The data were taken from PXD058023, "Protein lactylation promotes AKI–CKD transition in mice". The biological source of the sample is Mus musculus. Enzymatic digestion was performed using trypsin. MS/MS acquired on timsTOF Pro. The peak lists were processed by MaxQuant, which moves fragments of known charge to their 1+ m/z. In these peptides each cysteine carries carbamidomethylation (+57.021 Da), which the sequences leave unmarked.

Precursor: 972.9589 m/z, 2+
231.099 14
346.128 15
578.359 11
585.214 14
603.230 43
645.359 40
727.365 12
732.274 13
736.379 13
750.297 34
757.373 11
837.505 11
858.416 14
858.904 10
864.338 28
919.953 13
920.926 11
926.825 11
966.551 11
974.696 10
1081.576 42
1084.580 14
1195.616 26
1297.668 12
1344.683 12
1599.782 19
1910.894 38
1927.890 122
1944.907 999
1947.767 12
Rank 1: TEDEQFNDEK[hydroxyisobutyryl]TYLVK
Confidence: 0.80
Precursor neutral mass: 1943.903 Da
Annotation: b2 (231.099) | b3 (346.128) | b5-H2O (585.214) | b5 (603.230) | y11-NH3++ (727.365) | b6-H2O (732.274) | b6 (750.297) | y6 (837.505) | b7 (864.338) | y7 (966.551) | y8 (1081.576) | y9 (1195.616) | y12 (1599.782) | precursor (1944.907)